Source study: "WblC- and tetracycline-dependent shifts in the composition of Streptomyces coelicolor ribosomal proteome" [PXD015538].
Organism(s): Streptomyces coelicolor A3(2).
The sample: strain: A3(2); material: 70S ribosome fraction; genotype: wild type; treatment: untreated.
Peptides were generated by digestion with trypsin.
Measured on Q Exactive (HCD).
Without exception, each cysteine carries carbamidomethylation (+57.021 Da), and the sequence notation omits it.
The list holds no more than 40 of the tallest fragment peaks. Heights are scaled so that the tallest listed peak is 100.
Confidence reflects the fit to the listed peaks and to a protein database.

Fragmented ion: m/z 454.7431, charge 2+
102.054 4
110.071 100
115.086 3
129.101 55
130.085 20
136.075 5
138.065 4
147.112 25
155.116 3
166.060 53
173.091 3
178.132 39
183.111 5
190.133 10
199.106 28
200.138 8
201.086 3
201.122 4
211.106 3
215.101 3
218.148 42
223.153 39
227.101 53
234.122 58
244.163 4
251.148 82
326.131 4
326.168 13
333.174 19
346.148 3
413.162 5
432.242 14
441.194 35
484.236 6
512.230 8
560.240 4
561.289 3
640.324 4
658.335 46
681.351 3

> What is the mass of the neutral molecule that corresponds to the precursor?
The neutral mass is 907.472 Da, from (m/z − 1.00728) × 2.

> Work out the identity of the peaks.
147.112 -> y1 +K, 218.148 -> y2 +A, 333.174 -> y3 +D, 432.242 -> y4 +V, 561.289 -> y5 +E, 658.335 -> y6 +P, 251.148 -> b2 +LH, 129.101 -> y1-H2O, 130.085 -> y1-NH3, 200.138 -> y2-H2O, 201.122 -> y2-NH3, 640.324 -> y6-H2O, 223.153 -> a2, 199.106 -> int. PE-CO, 215.101 -> int. VD, 227.101 -> int. PE, 326.168 -> int. PEV, 441.194 -> int. PEVD, 512.230 -> int. PEVDA, 102.054 -> imm(E), 110.071 -> imm(H)

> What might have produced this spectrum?
LHPEVDAK
Estimated probability: 0.99